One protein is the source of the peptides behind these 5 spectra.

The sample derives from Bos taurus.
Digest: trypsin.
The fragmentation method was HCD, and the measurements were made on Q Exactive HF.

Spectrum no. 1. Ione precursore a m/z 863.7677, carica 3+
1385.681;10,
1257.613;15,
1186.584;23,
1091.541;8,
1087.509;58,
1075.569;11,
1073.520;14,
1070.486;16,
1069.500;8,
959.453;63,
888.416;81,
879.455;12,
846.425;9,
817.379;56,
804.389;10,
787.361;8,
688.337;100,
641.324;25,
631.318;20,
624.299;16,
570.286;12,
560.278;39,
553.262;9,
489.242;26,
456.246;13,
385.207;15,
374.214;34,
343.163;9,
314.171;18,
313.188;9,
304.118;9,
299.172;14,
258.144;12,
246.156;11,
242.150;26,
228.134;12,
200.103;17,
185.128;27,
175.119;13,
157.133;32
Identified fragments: 175.119: y1 +R, 246.156: y2 +A, 374.214: y3 +Q, 489.242: y4 +D, 560.278: y5 +A, 631.318: y6 +A, 688.337: y7 +G, 817.379: y8 +E, 888.416: y9 +A, 959.453: y10 +A, 1087.509: y11 +Q, 1186.584: y12 +V, 1257.613: y13 +A, 1385.681: y14 +Q, 185.128: b2 +AI, 314.171: b3 +E, 385.207: b4 +A, 456.246: b5 +A, 570.286: b6 +N, 641.324: b7 +A, 804.389: b8 +Y, 1091.541: b11 +SSI, 1069.500: y11-H2O, 1070.486: y11-NH3, 553.262: b6-NH3, 624.299: b7-NH3, 787.361: b8-NH3, 1073.520: b11-H2O, 157.133: a2, 200.103: QA internal, 228.134: VQ internal, 242.150: LQ internal, 299.172: QAV internal, 313.188: LQA internal
Peptide: AIEAANAYSSILQAVQAAEGAADQAR
Match confidence: high, 99%

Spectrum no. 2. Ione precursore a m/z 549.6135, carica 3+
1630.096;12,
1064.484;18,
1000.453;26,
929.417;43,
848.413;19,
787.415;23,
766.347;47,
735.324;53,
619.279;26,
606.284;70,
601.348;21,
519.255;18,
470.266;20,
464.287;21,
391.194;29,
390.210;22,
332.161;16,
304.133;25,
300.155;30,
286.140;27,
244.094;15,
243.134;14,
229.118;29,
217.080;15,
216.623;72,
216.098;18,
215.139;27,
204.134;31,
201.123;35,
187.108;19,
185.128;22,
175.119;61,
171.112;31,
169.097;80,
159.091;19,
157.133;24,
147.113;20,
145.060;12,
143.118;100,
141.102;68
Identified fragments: 175.119: y1 +R, 391.194: y3 +TD, 519.255: y4 +Q, 606.284: y5 +S, 735.324: y6 +E, 848.413: y7 +L, 1064.484: y9 +SE, 171.112: b2 +AV, 286.140: b3 +D, 470.266: b5 +LA, 143.118: a2, 300.155: DLA internal
Peptide: AVDLALSELESQTDR
Match confidence: high, 99%

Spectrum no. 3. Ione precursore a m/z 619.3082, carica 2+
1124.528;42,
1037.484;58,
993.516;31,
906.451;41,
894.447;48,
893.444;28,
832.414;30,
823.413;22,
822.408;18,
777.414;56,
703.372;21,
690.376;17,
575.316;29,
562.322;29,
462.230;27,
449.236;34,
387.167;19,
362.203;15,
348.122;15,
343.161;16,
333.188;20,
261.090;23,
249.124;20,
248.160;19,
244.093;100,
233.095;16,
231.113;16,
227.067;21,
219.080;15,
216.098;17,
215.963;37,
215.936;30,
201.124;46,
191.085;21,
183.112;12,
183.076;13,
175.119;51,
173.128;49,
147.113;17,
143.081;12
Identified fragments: 147.113: y1 +K, 248.160: y2 +T, 362.203: y3 +N, 449.236: y4 +S, 562.322: y5 +L, 690.376: y6 +Q, 777.414: y7 +S, 906.451: y8 +E, 1037.484: y9 +M, 1124.528: y10 +S, 201.124: b2 +IS, 183.112: b2-H2O, 173.128: a2, 348.122: SME internal
Peptide: ISMESQLSNTK
Match confidence: high, 99%

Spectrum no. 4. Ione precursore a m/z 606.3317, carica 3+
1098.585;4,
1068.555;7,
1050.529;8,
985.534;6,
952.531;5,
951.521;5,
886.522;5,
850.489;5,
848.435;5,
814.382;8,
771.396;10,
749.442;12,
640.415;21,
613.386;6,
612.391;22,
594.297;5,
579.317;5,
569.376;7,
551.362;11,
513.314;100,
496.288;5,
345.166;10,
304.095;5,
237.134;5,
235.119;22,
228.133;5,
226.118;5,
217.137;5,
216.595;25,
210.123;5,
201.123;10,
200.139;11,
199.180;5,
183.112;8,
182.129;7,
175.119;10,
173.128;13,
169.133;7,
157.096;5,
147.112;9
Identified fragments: 175.119: y1 +R, 513.314: y5, 749.442: y7 +HV, 850.489: y8 +T, 235.119: b2 +HP, 1068.555: b10, 496.288: y5-NH3, 345.166: b3-H2O, 848.435: b8-H2O, 1050.529: b10-H2O, 594.297: b11-H2O²⁺, 173.128: TV-CO internal, 183.112: TV-H2O internal, 201.123: TV internal, 226.118: PQ internal, 237.134: HV internal
Peptide: HPQGTVVFTTHVPALGR
Match confidence: high, 99%

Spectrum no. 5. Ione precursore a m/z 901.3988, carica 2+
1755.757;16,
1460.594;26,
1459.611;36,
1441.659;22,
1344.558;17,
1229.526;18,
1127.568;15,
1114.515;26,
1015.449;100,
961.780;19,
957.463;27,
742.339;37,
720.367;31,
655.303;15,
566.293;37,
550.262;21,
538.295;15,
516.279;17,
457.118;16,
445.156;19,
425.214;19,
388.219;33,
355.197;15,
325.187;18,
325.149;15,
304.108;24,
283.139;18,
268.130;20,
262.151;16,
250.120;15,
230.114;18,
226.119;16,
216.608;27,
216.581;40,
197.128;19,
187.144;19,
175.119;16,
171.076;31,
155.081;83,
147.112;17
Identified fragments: 175.119: y1 +R, 262.151: y2 +S, 425.214: y3 +Y, 655.303: y5 +TE, 742.339: y6 +S, 1015.449: y8 +IC(cam), 1114.515: y9 +V, 1344.558: y11 +DD, 1459.611: y12 +D, 197.128: b2-H2O, 325.187: b3-H2O, 187.144: a2, 445.156: DDDV internal
Peptide: ITQDDDVIC(cam)STEYSR
Match confidence: high, 99%

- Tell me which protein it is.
  Laminin subunit alpha-5 (LAMA5, A0A3Q1MA79).